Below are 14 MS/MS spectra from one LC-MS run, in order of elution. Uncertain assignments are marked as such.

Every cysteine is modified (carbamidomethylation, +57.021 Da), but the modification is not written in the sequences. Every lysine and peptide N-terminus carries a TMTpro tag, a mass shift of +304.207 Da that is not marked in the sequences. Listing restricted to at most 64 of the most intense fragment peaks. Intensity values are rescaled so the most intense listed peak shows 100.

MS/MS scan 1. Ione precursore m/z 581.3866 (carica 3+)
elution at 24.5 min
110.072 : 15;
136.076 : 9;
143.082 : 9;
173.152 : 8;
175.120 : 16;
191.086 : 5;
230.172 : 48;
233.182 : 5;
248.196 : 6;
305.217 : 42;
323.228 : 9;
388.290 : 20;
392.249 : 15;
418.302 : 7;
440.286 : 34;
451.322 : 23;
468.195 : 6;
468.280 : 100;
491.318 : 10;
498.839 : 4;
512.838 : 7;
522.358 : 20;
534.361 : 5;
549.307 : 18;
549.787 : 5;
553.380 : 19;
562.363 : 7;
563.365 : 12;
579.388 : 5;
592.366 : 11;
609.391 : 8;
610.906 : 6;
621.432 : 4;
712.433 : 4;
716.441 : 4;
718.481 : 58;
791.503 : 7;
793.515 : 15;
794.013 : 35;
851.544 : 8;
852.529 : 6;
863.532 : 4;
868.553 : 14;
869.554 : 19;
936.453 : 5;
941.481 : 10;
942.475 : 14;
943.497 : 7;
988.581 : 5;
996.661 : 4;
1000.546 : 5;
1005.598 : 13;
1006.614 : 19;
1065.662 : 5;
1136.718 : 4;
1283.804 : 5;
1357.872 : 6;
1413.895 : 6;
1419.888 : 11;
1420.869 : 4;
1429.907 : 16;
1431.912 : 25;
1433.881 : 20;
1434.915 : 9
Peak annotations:
- y1, 451.322
- y2, 522.358
- y3, 621.432
- y4, 718.481
- b1, 392.249
- b2, 491.318
- b3, 592.366
- b4++, 512.838
- b6++, 610.906
- cleaved tag, 305.217
Proposed peptide: SVTKPVAK - 99%

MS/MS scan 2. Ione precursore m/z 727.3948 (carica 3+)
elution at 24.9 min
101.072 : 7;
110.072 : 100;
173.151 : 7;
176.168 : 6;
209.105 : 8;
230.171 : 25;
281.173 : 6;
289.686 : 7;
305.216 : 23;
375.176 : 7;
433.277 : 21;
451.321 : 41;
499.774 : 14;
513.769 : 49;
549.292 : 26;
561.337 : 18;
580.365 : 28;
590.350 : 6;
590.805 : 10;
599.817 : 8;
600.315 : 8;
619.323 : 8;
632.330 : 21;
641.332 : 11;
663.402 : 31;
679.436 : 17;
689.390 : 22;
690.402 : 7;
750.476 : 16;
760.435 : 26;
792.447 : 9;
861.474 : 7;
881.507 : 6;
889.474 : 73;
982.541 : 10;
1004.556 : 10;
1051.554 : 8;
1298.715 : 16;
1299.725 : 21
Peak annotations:
- y1, 451.321
- y2, 580.365
- y3, 679.436
- y4, 750.476
- y5, 881.507
- y6, 982.541
- b1, 433.277
- b2, 561.337
- b3, 689.390
- b4, 760.435
- b5, 889.474
- b6++, 513.769
- b7++, 549.292
- b8++, 599.817
- b8-H2O++, 590.805
- b9-H2O++, 641.332
- HA internal, 209.105
- immonium Q, 101.072
- immonium H, 110.072
- cleaved tag, 305.216
- b8++ isotope, 600.315
Proposed peptide: QQQAEHATTMAVEK - 99%

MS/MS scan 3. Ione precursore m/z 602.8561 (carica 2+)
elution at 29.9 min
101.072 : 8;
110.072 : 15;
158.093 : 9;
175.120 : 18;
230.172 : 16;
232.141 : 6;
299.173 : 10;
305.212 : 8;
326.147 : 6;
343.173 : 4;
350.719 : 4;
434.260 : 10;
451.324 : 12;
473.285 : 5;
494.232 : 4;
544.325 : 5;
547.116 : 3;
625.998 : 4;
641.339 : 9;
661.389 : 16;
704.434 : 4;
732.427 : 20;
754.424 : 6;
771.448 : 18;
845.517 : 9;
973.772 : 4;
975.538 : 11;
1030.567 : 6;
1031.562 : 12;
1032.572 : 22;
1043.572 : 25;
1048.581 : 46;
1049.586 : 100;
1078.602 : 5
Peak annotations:
- y1, 175.120
- y2, 232.141
- y4, 473.285
- y5, 544.325
- y7, 771.448
- b1, 434.260
- b3, 661.389
- b4, 732.427
- b5, 845.517
- y1-NH3, 158.093
- y3-NH3, 343.173
- y6-NH3, 641.339
- y7-NH3, 754.424
- a4, 704.434
- LNA internal, 299.173
- immonium Q, 101.072
Proposed peptide: ELNALQGR - 99%

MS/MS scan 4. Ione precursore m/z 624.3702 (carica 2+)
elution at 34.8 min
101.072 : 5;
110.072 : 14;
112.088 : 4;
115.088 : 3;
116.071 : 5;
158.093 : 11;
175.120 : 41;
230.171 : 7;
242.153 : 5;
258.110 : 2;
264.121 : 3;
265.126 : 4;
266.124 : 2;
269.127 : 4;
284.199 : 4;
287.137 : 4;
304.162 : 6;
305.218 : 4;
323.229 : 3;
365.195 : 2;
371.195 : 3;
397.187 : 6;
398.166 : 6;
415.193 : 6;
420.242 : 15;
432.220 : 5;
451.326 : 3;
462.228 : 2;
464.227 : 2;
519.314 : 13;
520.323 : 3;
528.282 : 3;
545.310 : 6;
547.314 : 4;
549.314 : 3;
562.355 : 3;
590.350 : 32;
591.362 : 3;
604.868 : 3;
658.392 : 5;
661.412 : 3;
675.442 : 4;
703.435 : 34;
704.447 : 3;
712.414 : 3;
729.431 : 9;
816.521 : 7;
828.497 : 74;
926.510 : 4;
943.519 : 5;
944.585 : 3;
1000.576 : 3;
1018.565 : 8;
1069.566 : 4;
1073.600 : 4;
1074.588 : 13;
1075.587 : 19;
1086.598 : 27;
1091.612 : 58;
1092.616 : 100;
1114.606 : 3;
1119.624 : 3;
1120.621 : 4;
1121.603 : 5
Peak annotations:
- y1, 175.120
- y2, 304.162
- y3, 432.220
- y4, 545.310
- y5, 658.392
- y6, 729.431
- y7, 828.497
- b1, 420.242
- b2, 519.314
- b3, 590.350
- b4, 703.435
- b5, 816.521
- b6, 944.585
- y1-NH3, 158.093
- y2-NH3, 287.137
- y3-NH3, 415.193
- y4-NH3, 528.282
- a3, 562.355
- a4, 675.442
- LQ internal, 242.153
- QE internal, 258.110
- VAL internal, 284.199
- LQE internal, 371.195
- immonium Q, 101.072
- immonium R-NH3, 112.088
- cleaved tag, 305.218
Proposed peptide: DVALLQER - 85%; or DVAILQER - 15%

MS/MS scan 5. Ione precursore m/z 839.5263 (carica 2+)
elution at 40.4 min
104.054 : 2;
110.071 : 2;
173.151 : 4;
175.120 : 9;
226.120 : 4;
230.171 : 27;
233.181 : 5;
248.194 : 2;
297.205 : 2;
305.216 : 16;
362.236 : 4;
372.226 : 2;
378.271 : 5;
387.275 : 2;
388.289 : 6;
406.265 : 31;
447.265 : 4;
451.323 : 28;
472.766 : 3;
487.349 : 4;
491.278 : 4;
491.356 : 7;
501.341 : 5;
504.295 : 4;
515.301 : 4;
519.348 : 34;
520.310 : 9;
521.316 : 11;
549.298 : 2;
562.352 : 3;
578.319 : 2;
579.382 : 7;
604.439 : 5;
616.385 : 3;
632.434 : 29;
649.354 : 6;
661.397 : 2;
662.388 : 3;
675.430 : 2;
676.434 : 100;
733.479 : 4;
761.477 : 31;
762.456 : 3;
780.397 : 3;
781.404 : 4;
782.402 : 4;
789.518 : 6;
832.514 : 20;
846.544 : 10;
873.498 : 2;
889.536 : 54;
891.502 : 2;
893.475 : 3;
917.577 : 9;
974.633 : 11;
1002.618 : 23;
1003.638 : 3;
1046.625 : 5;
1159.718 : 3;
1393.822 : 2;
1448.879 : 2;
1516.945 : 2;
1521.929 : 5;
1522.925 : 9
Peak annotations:
- y1, 451.323
- y2, 579.382
- y3, 676.434
- y4, 789.518
- y5, 846.544
- y6, 917.577
- y7, 1046.625
- y8, 1159.718
- b1, 406.265
- b2, 519.348
- b3, 632.434
- b4, 761.477
- b5, 832.514
- b6, 889.536
- b7, 1002.618
- y2-NH3, 562.352
- y7-NH3++, 515.301
- b2-H2O, 501.341
- a1, 378.271
- a2, 491.356
- a3, 604.439
- a4, 733.479
- a7, 974.633
- PQ internal, 226.120
- cleaved tag, 305.216
Proposed peptide: TLIEAGLPQK - 99%
Another precursor seems to contribute: GESAMLVENTKEEVIVR (3+), giving y1 175.120, y3 387.275, b2 491.278, b4 649.354, b5 780.397, b6 893.475

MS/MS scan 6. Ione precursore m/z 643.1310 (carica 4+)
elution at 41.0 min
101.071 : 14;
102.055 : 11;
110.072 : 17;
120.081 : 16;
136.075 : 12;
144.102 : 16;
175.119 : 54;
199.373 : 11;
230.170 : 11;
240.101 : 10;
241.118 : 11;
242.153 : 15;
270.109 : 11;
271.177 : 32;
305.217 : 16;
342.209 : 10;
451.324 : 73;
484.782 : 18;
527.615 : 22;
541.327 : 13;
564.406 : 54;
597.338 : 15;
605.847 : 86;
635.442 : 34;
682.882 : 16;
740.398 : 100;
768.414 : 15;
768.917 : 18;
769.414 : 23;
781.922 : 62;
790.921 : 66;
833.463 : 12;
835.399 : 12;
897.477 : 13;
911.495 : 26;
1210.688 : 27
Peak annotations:
- y1, 451.324
- y2, 564.406
- y3, 635.442
- b5++, 484.782
- b6++, 541.327
- b7, 1210.688
- b7++, 605.847
- b9++, 682.882
- b10++, 740.398
- b11++, 790.921
- b11+++, 527.615
- b14++, 911.495
- b7-NH3++, 597.338
- b11-H2O++, 781.922
- PGD internal, 270.109
- immonium Q, 101.071
- immonium E, 102.055
- immonium H, 110.072
- cleaved tag, 305.217
Proposed peptide: RLEHQLEPGDTLAGLALK - 99%

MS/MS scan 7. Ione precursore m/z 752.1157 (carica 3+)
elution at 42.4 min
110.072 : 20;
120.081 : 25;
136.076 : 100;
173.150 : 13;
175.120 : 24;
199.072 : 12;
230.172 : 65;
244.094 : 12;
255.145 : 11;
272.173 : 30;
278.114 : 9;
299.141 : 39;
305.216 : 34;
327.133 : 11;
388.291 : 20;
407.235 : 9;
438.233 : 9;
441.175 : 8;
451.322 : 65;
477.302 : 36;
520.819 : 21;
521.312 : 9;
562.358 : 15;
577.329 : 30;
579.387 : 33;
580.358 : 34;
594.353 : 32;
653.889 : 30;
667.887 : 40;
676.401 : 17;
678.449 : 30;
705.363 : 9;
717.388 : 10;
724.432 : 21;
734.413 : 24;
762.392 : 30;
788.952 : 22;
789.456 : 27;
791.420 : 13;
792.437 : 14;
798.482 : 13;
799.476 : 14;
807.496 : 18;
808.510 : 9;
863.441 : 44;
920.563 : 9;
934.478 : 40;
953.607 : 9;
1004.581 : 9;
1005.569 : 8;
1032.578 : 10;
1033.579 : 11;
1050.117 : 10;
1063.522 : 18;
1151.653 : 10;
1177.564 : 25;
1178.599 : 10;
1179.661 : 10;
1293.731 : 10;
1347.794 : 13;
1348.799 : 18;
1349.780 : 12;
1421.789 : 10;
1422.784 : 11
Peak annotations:
- y1, 451.322
- y2, 579.387
- y3, 678.449
- y4, 807.496
- b3, 953.607
- b3++, 477.302
- b4++, 520.819
- b5++, 594.353
- b6++, 667.887
- b7++, 724.432
- b8++, 788.952
- y2-NH3, 562.358
- immonium F, 120.081
- cleaved tag, 305.216
- b8++ isotope, 789.456
Proposed peptide: KTDSFFLEVQK - 99%

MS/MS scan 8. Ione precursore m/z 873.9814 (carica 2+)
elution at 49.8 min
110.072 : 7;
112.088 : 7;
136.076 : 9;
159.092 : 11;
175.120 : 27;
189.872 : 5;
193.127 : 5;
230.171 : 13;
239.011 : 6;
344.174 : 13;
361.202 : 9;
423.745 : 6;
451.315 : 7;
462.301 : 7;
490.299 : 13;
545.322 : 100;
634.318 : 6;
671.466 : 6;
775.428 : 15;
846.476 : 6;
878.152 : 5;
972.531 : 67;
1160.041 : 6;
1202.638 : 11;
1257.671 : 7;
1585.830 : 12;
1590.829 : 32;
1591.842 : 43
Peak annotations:
- y1, 175.120
- y2, 361.202
- y4, 545.322
- y9, 972.531
- y12, 1257.671
- b2, 490.299
- b5, 775.428
- b6, 846.476
- b10, 1202.638
- y2-NH3, 344.174
- a2, 462.301
- immonium R-NH3, 112.088
- immonium W, 159.092
Proposed peptide: GQLGDAGALDAIWR - 90%

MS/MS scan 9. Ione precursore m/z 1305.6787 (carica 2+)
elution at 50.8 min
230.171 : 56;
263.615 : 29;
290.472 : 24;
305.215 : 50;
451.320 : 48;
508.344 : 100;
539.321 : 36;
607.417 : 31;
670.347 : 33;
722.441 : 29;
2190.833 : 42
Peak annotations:
- y1, 451.320
- y2, 508.344
- y3, 607.417
- y4, 722.441
- b2, 539.321
- b3, 670.347
- cleaved tag, 305.215
Proposed peptide: SFMESGGTVLSTNWSDVGK - 90%

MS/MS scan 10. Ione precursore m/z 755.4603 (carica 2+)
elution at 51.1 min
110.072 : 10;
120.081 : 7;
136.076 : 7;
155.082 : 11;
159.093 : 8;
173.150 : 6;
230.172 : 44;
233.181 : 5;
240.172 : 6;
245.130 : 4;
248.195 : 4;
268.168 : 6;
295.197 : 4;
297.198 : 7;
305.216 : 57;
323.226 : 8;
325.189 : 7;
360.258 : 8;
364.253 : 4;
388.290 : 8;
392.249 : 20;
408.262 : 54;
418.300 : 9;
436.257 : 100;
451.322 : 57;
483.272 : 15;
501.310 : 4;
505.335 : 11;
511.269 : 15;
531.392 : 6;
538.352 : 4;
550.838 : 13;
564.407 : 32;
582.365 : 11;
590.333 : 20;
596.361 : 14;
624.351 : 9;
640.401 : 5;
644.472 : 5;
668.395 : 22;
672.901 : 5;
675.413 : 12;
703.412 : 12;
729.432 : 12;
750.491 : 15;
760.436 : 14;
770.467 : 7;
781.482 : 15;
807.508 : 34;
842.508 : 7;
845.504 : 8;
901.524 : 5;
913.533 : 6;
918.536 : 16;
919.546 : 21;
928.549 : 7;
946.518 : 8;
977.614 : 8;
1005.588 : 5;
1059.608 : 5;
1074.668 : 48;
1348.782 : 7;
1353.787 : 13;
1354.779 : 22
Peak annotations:
- y1, 451.322
- y2, 564.407
- y3, 750.491
- y4, 807.508
- y6, 977.614
- y7, 1074.668
- b1, 436.257
- b3, 590.333
- b4, 703.412
- b5, 760.436
- b6, 946.518
- b7, 1059.608
- a1, 408.262
- PG internal, 155.082
- PGI internal, 268.168
- PGIG internal, 325.189
- PGIGW internal, 511.269
- PGIGWL internal, 624.351
- immonium W, 159.093
- cleaved tag, 305.216
Proposed peptide: MPGIGWLK - 99%

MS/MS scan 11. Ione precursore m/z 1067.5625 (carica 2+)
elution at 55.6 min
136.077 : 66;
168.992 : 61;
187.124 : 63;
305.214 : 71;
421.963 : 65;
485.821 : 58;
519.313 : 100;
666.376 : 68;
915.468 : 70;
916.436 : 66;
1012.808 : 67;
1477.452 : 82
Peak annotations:
- y7, 915.468
- b2, 519.313
- b3, 666.376
- immonium Y, 136.077
- cleaved tag, 305.214
Proposed peptide: VDFVLPEDTTEYFVR - 60%

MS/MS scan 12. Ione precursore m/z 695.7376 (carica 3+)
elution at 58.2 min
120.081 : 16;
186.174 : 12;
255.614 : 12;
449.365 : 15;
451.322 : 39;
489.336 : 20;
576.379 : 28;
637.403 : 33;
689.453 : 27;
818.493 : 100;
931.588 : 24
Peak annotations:
- y1, 451.322
- y2, 637.403
- b2, 489.336
- b3, 576.379
- b4, 689.453
- b5, 818.493
- b6, 931.588
Proposed peptide: ALSIELLDTGMWK - 99%

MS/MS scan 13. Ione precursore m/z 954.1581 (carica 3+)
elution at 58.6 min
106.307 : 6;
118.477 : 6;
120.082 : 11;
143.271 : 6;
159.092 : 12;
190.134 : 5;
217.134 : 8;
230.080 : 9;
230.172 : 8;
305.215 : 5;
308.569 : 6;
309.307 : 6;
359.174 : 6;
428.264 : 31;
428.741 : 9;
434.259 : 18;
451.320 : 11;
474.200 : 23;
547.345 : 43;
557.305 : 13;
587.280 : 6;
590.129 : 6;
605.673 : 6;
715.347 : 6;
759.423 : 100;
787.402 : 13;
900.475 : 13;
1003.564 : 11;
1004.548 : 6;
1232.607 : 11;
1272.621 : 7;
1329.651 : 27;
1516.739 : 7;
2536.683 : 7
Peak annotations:
- y4, 428.264
- y5, 557.305
- y7, 787.402
- y8, 900.475
- y11, 1272.621
- y12, 1329.651
- b1, 434.259
- b2, 547.345
- b4, 759.423
- b8, 1232.607
- ND internal, 230.080
- PFN internal, 359.174
- DPFN internal, 474.200
- immonium F, 120.082
- immonium W, 159.092
- cleaved tag, 305.215
Proposed peptide: ELPDPFNDLSVGGWEITEEPVGR - 90%

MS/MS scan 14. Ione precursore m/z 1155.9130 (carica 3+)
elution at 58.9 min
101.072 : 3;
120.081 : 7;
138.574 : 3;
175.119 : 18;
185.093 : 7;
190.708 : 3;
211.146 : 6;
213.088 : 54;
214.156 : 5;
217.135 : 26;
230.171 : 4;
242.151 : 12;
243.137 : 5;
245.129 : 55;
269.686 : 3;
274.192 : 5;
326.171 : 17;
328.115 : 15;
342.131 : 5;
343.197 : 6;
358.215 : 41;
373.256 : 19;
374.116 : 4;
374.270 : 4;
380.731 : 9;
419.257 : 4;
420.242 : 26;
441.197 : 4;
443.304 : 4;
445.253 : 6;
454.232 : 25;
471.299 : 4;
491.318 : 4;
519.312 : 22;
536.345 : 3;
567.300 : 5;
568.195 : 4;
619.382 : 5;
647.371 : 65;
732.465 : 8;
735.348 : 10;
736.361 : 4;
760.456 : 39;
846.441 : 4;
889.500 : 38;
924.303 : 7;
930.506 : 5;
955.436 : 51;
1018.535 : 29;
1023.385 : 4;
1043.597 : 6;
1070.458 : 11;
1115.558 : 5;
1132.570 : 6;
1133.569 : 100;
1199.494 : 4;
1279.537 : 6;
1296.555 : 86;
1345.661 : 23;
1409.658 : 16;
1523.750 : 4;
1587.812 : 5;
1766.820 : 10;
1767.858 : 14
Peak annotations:
- y1, 175.119
- y2, 274.192
- y3, 373.256
- y6, 735.348
- y8, 955.436
- y9, 1070.458
- y10, 1199.494
- y11, 1296.555
- y12, 1409.658
- y26++, 1523.750
- b1, 420.242
- b2, 519.312
- b3, 647.371
- b4, 760.456
- b5, 889.500
- b6, 1018.535
- b7, 1133.569
- b9, 1345.661
- y7-NH3++, 441.197
- y11-NH3, 1279.537
- b7-H2O, 1115.558
- a2, 491.318
- a3, 619.382
- a4, 732.465
- DP-CO internal, 185.093
- LP internal, 211.146
- DP internal, 213.088
- QL-CO internal, 214.156
- PF-CO internal, 217.135
- QL internal, 242.151
- LE internal, 243.137
- PF internal, 245.129
- PDL internal, 326.171
- DPD internal, 328.115
- EDP internal, 342.131
- LPF internal, 358.215
- PDLQ internal, 454.232
- LPFL internal, 471.299
- immonium Q, 101.072
- immonium F, 120.081
Proposed peptide: DVQLEEDPDLQLPFLLPEDGYSCDVVR - 99%

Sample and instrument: The sample under study is from Mus musculus. The sample: material: medial prefrontal cortex. Protease used: trypsin. Recorded on Orbitrap Fusion Lumos.